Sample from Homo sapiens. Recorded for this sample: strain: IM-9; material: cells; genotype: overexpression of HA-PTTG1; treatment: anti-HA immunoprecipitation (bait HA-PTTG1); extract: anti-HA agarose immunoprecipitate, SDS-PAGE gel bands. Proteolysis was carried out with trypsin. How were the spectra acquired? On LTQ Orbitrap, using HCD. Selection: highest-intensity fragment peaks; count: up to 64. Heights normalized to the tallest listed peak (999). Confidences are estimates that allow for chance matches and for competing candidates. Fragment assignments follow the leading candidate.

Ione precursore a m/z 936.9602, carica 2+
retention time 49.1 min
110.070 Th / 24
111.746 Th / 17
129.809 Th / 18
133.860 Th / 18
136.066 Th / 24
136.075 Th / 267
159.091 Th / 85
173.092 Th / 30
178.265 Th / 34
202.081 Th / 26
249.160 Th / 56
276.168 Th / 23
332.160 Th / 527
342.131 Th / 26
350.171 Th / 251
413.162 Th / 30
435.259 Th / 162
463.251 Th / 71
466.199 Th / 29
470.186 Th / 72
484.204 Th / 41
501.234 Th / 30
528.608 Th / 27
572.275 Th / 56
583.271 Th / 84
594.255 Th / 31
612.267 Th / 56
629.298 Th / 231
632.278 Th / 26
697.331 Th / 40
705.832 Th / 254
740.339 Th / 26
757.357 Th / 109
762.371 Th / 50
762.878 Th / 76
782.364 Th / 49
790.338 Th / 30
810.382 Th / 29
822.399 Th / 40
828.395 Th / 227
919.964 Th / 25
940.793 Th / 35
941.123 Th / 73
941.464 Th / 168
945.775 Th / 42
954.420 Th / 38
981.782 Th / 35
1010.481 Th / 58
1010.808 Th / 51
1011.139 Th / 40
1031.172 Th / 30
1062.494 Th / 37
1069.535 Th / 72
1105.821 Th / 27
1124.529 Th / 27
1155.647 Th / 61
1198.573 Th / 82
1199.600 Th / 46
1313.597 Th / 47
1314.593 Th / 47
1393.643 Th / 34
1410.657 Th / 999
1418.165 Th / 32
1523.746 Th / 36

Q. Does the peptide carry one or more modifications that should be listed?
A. No, none to report.

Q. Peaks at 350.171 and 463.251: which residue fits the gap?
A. Between the peaks lies a gap of 113.080, matching leucine or isoleucine (L/I), for which the residue mass is 113.084.

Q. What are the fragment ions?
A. 572.275 is y5, 629.298 is y6, 757.357 is y7, 828.395 is y8, 941.464 is y9, 1069.535 is y10, 1198.573 is y11, 1313.597 is y12, 1410.657 is y13, 705.832 is y13(2+), 1523.746 is y14, 762.371 is y14(2+), 350.171 is b3, 463.251 is b4, 612.267 is y6-NH3, 740.339 is y7-NH3, 810.382 is y8-H2O, 1393.643 is y13-NH3, 332.160 is b3-H2O, 435.259 is a4, 342.131 is int. PDE, 470.186 is int. PDEQ, 583.271 is int. PDEQI, 136.075 is immonium Y, 762.878 is y14(2+) 13C, 1314.593 is y12 13C

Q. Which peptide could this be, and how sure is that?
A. VSYIPDEQIAQGPENGR, probability 99%

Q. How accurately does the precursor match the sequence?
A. Calculated m/z: 936.9580; error: +2.4 ppm.

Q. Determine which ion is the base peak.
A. m/z: 1410.657 | Ion: y13 | Description: the last 13 residues (PDEQIAQGPENGR), charge 1+